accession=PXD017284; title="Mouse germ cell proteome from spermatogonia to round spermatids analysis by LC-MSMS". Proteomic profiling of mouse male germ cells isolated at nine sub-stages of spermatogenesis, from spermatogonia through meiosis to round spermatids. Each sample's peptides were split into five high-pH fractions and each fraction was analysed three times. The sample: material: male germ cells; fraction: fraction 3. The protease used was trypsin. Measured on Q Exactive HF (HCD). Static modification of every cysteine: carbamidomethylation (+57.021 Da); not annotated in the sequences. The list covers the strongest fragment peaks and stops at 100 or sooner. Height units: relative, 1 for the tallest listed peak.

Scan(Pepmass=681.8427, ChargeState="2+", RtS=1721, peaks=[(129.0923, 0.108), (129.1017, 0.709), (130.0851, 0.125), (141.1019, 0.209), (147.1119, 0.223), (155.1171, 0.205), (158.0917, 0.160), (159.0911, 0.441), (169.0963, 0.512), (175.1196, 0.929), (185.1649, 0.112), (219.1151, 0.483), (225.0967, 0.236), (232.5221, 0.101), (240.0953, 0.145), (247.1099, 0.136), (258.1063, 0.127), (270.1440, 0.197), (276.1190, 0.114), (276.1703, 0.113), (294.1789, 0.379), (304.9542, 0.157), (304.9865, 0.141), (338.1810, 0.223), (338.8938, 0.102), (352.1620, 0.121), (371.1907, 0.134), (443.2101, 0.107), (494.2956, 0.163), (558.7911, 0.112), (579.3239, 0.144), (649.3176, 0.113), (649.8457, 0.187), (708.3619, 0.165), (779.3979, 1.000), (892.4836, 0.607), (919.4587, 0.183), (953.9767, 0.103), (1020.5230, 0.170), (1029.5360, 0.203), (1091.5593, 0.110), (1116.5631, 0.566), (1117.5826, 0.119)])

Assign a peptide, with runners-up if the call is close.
{"M(+15.99)VSHLAEEFKR": "99%"}

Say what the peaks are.
158.0917 (y1-NH3), 175.1196 (y1), 219.1151 (a2), 225.0967 (int(SH)), 247.1099 (b2), 270.1440 (b3-CH4SO), 276.1703 (int(FK)), 338.1810 (int(SHL)), 443.2101 (int(LAEE)), 558.7911 (y9++), 579.3239 (y4), 649.8457 (prec-CH4SO++), 708.3619 (y5), 779.3979 (y6), 892.4836 (y7), 1029.5360 (y8), 1116.5631 (y9)

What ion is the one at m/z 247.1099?
m/z 247.1099 is labelled b2, which refers to the first 2 residues (MV), charge 1+.

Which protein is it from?
Heat shock-related 70 kDa protein 2 (Hspa2, P17156), residues 240 to 250; it is shared, with other genes numbering 1.

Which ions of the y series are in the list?
y1, y4, y5, y6, y7, y8 and y9.